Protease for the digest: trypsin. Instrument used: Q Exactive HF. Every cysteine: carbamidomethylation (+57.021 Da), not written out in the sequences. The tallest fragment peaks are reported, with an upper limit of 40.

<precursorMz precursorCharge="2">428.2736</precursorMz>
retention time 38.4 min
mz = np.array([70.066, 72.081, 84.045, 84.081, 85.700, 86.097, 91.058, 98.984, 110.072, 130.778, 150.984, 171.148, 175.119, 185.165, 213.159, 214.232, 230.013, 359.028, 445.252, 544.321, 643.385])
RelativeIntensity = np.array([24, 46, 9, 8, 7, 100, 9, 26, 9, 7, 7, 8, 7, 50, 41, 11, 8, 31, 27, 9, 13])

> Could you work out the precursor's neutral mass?
854.533 Da. Working: subtract the proton mass 1.00728 from the m/z, then multiply by 2.

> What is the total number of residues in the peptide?
The peptide has 9 residues.

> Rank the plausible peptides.
IVVVGAAAR
Confidence: near certain, 99%

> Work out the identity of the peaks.
86.10 imm L/I, 185.17 a(2), 72.08 imm V, 213.16 b(2), 445.25 y(5), 643.39 y(7), 544.32 y(6), 175.12 y(1)

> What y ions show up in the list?
y1, y5, y6 and y7.

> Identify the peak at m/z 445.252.
Peak m/z 445.252 -> y(5): the last 5 residues (GAAAR), charge 1+.

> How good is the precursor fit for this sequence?
The error is -1.3 ppm relative to the theoretical m/z of 428.2742.